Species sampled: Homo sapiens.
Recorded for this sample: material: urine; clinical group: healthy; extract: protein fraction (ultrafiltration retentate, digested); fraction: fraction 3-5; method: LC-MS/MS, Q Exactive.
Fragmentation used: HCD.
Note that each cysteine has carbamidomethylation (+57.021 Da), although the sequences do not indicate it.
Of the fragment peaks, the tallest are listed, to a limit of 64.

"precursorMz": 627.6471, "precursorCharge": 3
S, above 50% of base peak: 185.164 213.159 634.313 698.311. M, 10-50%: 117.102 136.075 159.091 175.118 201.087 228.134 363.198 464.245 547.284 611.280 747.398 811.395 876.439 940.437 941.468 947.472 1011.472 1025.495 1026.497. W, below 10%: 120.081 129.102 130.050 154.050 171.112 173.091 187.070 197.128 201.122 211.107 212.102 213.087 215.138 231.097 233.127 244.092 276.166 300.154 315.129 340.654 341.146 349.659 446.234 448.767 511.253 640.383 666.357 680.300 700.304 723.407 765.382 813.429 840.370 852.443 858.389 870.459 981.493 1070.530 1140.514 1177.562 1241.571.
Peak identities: 175.118 -> y1 +R, 276.166 -> y2 +T, 363.198 -> y3 +S, 464.245 -> y4 +T, 611.280 -> y5 +M(ox), 698.311 -> y6 +S, 349.659 -> y6^2+, 811.395 -> y7 +I, 940.437 -> y8 +E, 1011.472 -> y9 +A, 1140.514 -> y10 +E, 1241.571 -> y11 +T, 213.159 -> b2 +LV, 870.459 -> b9, 1070.530 -> b11 +AE, 446.234 -> y4-H2O, 547.284 -> y5-CH4SO, 634.313 -> y6-CH4SO, 680.300 -> y6-H2O, 340.654 -> y6-H2O^2+, 341.146 -> y6-NH3^2+, 747.398 -> y7-CH4SO, 876.439 -> y8-CH4SO, 947.472 -> y9-CH4SO, 1177.562 -> y11-CH4SO, 723.407 -> b8-H2O, 852.443 -> b9-H2O, 185.164 -> a2, 171.112 -> LG internal, 173.091 -> AT internal, 187.070 -> GE internal, 201.087 -> EA internal, 201.122 -> IS internal, 213.087 -> TE-H2O internal, 231.097 -> TE internal, 244.092 -> GEG internal, 300.154 -> LGE internal, 315.129 -> GEGA internal
Likeliest peptide: LVLGEGATEAEISM(ox)TSTR - confident, 99%
Mods: oxidation on M14
Intensity explained: 78%
Protein: Protein AMBP (AMBP, P02760)
Taxon: Homo sapiens
Measured neutral mass: 1879.919 Da
Residues the ladder does not order: L1-V2, L3-A7